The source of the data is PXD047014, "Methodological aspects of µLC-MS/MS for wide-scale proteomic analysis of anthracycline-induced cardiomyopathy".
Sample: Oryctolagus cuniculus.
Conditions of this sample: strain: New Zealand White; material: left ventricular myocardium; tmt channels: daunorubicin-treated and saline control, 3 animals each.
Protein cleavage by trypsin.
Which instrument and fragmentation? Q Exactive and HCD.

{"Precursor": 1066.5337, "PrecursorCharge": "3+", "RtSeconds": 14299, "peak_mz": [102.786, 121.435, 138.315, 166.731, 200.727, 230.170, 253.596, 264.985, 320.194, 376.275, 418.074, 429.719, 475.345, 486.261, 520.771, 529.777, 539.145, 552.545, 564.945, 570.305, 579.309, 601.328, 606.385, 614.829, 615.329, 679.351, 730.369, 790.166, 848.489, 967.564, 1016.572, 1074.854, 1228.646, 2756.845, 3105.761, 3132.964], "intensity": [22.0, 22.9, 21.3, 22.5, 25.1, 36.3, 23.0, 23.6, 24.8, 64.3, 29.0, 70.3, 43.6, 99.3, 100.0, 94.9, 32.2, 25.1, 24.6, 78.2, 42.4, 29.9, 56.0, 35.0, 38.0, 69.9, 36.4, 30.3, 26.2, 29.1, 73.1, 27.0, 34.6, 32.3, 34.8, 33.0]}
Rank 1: (tmt)-AYHEQLSVAEITNAC(mmts)FEPANQMVK(tmt)
Posterior probability: 0.99
Competing matches: none close
Chemical formula: C134[13C]8H223N33[15N]2O42S3
Matched intensity: 68%
Backbone bonds with an ion: 13 of 23
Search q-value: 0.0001
Measured neutral mass: 3196.579 Da
Peak annotations: 230.170 intact tag, 376.275 y1, 429.719 b5++, 475.345 y2, 486.261 b6++, 520.771 b7-H2O++, 529.777 b7++, 570.305 b8-H2O++, 579.309 b8++, 601.328 b3, 606.385 y3, 614.829 b9++, 615.329 b9++ 13C, 679.351 b10++, 730.369 b4, 848.489 y5, 1016.572 y7, 1228.646 b9